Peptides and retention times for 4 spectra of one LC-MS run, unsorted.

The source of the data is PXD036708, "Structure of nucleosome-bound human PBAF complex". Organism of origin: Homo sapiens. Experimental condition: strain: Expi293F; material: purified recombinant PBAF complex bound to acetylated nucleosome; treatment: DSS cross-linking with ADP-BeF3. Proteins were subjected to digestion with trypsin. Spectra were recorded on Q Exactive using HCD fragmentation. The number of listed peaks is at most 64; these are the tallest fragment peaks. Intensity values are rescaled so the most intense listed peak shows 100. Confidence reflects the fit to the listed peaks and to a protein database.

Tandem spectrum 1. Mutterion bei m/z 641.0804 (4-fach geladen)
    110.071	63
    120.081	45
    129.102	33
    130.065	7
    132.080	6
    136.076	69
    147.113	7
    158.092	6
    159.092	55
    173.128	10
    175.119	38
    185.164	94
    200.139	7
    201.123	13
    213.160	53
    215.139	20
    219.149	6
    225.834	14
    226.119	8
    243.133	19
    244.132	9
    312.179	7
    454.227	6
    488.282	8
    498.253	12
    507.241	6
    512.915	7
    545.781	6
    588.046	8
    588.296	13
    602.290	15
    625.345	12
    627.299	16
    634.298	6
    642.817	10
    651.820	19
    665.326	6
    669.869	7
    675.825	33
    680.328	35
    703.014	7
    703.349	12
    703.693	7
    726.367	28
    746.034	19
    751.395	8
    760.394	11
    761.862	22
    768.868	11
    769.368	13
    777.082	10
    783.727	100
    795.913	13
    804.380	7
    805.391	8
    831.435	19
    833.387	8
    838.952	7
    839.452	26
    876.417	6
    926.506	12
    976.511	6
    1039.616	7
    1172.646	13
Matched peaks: Imm-H at 110.071 | Imm-Y at 136.076 | y1-17 at 158.092 | Imm-W at 159.092 | y1 at 175.119 | a2 at 185.164 | b2 at 213.160 | IE-28 internal at 215.139 | IE internal at 243.133 | y2 at 312.179 | y3 at 498.253 | y8(2+) at 545.781 | y19(4+) at 588.046 | y19(4+) M+1 at 588.296 | y4 at 627.299 | y10-18(2+) at 642.817 | y10(2+) at 651.820 | y16(3+) at 665.326 | b12-18(2+) at 669.869 | y11(2+) at 680.328 | y17(3+) at 703.014 | y17(3+) M+1 at 703.349 | y5 at 726.367 | y18(3+) at 746.034 | y12(2+) at 761.862 | y19(3+) at 783.727 | y6 at 839.452 | b8 at 926.506 | y7 at 976.511 | b9 at 1039.616
Candidates, best first: {"LVIELDKDLYGPDNHLVEWHR": "high"}
Recorded at 75.7 min

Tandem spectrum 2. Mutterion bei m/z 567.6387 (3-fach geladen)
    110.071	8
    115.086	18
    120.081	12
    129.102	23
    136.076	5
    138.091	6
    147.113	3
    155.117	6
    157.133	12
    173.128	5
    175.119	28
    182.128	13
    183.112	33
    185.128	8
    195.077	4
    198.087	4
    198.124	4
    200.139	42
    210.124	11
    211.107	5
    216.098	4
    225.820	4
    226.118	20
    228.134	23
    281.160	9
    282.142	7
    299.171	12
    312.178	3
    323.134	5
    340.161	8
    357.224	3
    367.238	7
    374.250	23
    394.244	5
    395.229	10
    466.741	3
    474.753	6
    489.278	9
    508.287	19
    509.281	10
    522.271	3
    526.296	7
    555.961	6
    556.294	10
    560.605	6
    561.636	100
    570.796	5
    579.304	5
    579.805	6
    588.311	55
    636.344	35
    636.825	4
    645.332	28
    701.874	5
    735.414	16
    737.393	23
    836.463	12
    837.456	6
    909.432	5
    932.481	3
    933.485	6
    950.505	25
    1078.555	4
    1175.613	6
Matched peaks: Imm-F at 120.081 | AL-28 internal at 157.133 | y1 at 175.119 | AL internal at 185.128 | NT-18 internal at 198.087 | PQ-28 internal at 198.124 | a2 at 200.139 | b2-18 at 210.124 | b2-17 at 211.107 | NT internal at 216.098 | PQ internal at 226.118 | b2 at 228.134 | b3-18 at 281.160 | b3-17 at 282.142 | b3 at 299.171 | NPQ internal at 340.161 | y3-17 at 357.224 | y3 at 374.250 | b4-18 at 394.244 | b4-17 at 395.229 | y4 at 489.278 | b5-18 at 508.287 | b5 at 526.296 | prec-18(3+) at 561.636 | y10-18(2+) at 579.304 | y10-18(2+) M+1 at 579.805 | y10(2+) at 588.311 | y5 at 636.344 | y11-17(2+) at 636.825 | y11(2+) at 645.332 | y12(2+) at 701.874 | y6 at 735.414 | y13(2+) at 737.393 | y7 at 836.463 | y8-17 at 933.485 | y8 at 950.505 | y9 at 1078.555 | y10 at 1175.613
Candidates, best first: {"QVALNPQNTVFDAKR": "high"}
Recorded at 45.8 min

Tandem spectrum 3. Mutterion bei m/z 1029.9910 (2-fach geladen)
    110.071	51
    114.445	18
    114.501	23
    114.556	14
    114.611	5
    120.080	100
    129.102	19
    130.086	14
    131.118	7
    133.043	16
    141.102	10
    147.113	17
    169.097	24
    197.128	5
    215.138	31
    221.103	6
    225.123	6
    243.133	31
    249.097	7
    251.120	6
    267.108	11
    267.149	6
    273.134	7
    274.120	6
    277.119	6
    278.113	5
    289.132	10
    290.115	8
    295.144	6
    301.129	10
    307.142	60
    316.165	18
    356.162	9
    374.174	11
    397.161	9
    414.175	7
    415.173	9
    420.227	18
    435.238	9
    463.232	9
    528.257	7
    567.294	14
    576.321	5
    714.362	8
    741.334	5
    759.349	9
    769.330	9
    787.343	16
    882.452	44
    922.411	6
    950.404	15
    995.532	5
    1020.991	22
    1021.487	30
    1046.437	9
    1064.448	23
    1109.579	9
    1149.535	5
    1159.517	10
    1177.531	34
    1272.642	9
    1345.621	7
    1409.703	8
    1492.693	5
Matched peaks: Imm-H at 110.071 | Imm-F at 120.080 | y1-18 at 129.102 | y1-17 at 130.086 | Imm-C(cam) at 133.043 | PA-28 internal at 141.102 | y1 at 147.113 | PA internal at 169.097 | a2 at 215.138 | b2-18 at 225.123 | b2 at 243.133 | EH-18 internal at 249.097 | EH internal at 267.108 | FF-28 internal at 267.149 | HY-28 internal at 273.134 | LC(cam) internal at 274.120 | FE internal at 277.119 | YN internal at 278.113 | y2-18 at 289.132 | y2-17 at 290.115 | FF internal at 295.144 | HY internal at 301.129 | y2 at 307.142 | PAF internal at 316.165 | b3-18 at 356.162 | b3 at 374.174 | FEH internal at 414.175 | HYN internal at 415.173 | y3 at 420.227 | PAFF internal at 463.232 | HYNI internal at 528.257 | y4 at 567.294 | PAFFL internal at 576.321 | y5 at 714.362 | a6 at 759.349 | b6-18 at 769.330 | b6 at 787.343 | y7 at 882.452 | a7 at 922.411 | b7 at 950.404 | y8 at 995.532 | prec-18(2+) at 1020.991 | prec-17(2+) at 1021.487 | b8-18 at 1046.437 | b8 at 1064.448 | y9 at 1109.579 | a9 at 1149.535 | b9-18 at 1159.517 | b9 at 1177.531 | y10 at 1272.642 | b11 at 1345.621 | y11 at 1409.703 | b12 at 1492.693
Candidates, best first: {"ELMFEHYNIPAFFLC(cam)K": "high"}
Recorded at 100.9 min

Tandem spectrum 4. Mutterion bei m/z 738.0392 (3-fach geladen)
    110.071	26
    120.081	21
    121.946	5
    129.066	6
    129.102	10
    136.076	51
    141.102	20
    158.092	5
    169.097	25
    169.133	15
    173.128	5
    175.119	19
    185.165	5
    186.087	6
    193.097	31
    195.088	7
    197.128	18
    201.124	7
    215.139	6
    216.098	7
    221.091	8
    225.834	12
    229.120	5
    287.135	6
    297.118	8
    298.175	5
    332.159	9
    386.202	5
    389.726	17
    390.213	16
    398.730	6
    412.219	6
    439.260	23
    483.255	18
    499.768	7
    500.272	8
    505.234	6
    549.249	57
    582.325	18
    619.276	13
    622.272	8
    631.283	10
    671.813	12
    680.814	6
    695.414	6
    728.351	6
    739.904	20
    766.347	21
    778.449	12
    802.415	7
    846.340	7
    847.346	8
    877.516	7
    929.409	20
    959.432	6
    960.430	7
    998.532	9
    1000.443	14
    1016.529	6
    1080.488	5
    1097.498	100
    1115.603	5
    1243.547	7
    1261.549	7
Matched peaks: Imm-F at 120.081 | Imm-Y at 136.076 | PA-28 internal at 141.102 | y1-17 at 158.092 | PA internal at 169.097 | PV-28 internal at 169.133 | VT-28 internal at 173.128 | y1 at 175.119 | NA internal at 186.087 | a2 at 193.097 | PV internal at 197.128 | VT internal at 201.124 | IT internal at 215.139 | TN internal at 216.098 | b2 at 221.091 | TNA internal at 287.135 | PVT internal at 298.175 | PAY internal at 332.159 | VTNA internal at 386.202 | y3 at 390.213 | PVTN internal at 412.219 | PVTNA internal at 483.255 | y4 at 505.234 | y9(2+) at 549.249 | PVTNAV internal at 582.325 | y5 at 619.276 | y6 at 766.347 | b8 at 802.415 | y7 at 929.409 | b10-18 at 998.532 | y8 at 1000.443 | b10 at 1016.529 | y9 at 1097.498 | b11 at 1115.603
Candidates, best first: {"GYPVTNAVITVPAYFNDSQR": "high"}
Recorded at 86.5 min